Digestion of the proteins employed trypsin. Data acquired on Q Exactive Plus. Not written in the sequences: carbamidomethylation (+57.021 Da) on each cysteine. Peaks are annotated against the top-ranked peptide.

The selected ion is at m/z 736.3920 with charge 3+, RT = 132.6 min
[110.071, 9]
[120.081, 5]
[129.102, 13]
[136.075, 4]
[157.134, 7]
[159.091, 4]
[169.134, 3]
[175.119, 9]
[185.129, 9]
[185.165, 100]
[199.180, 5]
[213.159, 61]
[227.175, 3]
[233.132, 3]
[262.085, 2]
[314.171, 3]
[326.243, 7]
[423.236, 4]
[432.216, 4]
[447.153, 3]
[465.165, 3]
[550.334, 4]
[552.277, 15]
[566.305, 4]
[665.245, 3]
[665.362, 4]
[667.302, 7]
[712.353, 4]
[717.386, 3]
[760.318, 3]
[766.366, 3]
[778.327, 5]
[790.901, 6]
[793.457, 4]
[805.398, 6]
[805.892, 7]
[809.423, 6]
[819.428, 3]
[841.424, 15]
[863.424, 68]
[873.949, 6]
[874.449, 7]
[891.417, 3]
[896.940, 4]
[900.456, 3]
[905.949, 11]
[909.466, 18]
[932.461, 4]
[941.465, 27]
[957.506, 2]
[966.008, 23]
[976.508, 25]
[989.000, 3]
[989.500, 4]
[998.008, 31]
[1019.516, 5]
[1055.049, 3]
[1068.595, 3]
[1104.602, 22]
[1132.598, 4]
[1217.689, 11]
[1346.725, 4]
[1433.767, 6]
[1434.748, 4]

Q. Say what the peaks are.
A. 175.119 is y(1) +R, 423.236 is y(3) +FT, 552.277 is y(4) +E, 667.302 is y(5) +D, 766.366 is y(6) +V, 863.424 is y(7) +P, 432.216 is y(7)²⁺, 976.508 is y(8) +L, 1104.602 is y(9) +K, 1217.689 is y(10) +I, 1346.725 is y(11) +E, 1433.767 is y(12) +S, 717.386 is y(12)²⁺, 790.901 is y(13)²⁺ +M(+15.99), 841.424 is y(14)²⁺ +T, 905.949 is y(15)²⁺ +E, 941.465 is y(16)²⁺ +A, 998.008 is y(17)²⁺ +I, 213.159 is b(2) +VI, 326.243 is b(3) +I, 809.423 is y(14)-CH4SO²⁺, 873.949 is y(15)-CH4SO²⁺, 896.940 is y(15)-H2O²⁺, 909.466 is y(16)-CH4SO²⁺, 932.461 is y(16)-H2O²⁺, 966.008 is y(17)-CH4SO²⁺, 989.000 is y(17)-H2O²⁺, 989.500 is y(17)-NH3²⁺, 957.506 is b(17)-H2O²⁺, 185.165 is a(2), 157.134 is int. IA-CO, 185.129 is int. IA, 199.180 is int. II-CO, 227.175 is int. II, 314.171 is int. IAE, 465.165 is int. ETM(+15.99)S, 120.081 is imm F, 874.449 is y(15)-CH4SO²⁺ M+1

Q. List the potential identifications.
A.
1. VIIAETM(+15.99)SEIKLPVDEFTR (0.99)

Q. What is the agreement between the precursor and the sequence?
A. With a calculated m/z of 736.3925, the error comes to -0.6 ppm.

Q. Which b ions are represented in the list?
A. b2 and b3.

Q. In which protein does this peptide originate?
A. Sulfhydryl oxidase (AaeL_AAEL012054, Q16N96), residues 251 to 269.